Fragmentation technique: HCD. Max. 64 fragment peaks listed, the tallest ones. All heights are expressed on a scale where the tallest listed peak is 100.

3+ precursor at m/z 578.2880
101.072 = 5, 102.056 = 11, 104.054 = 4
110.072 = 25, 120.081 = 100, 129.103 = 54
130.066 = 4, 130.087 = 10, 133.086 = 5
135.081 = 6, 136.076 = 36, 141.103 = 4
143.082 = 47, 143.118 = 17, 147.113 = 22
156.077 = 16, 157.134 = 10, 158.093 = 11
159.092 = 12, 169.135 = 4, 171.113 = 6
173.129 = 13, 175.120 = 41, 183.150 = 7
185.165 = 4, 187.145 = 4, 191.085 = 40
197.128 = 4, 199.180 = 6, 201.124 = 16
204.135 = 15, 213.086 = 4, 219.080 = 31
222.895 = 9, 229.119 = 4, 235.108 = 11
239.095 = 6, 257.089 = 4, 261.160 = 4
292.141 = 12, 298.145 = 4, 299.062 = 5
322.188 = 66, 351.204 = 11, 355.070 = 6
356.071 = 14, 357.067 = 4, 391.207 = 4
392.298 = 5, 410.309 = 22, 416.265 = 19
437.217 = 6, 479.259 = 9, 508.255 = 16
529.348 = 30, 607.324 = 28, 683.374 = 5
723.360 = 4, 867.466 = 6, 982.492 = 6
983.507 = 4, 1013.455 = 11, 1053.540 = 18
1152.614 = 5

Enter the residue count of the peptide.
16 residues long.

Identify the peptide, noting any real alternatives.
SMAPGHVADFLVADFR (prob. 99%)

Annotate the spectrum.
120.08 -> imm F, 322.19 -> y2, 175.12 -> y1, 191.09 -> a2, 219.08 -> b2, 607.32 -> y5, 110.07 -> imm H, 1053.54 -> y9, 143.12 -> internal VA-CO, 508.26 -> y4, 292.14 -> internal PGH, 158.09 -> y1-NH3, 1013.46 -> b10, 171.11 -> internal VA, 867.47 -> y7, 982.49 -> y8, 437.22 -> y3, 1152.61 -> y10, 261.16 -> internal FL, 391.21 -> internal PGHV, 104.05 -> imm M

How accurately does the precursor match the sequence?
Referenced to the computed m/z of 578.2874, the error is +1.1 ppm.

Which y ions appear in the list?
y1, y2, y3, y4, y5, y7, y8, y9 and y10.

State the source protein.
Ketohexokinase (KHK, P50053), residues 62 to 77.

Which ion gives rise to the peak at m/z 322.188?
That's y2 at m/z 322.188, in other words the last 2 residues (FR), charge 1+.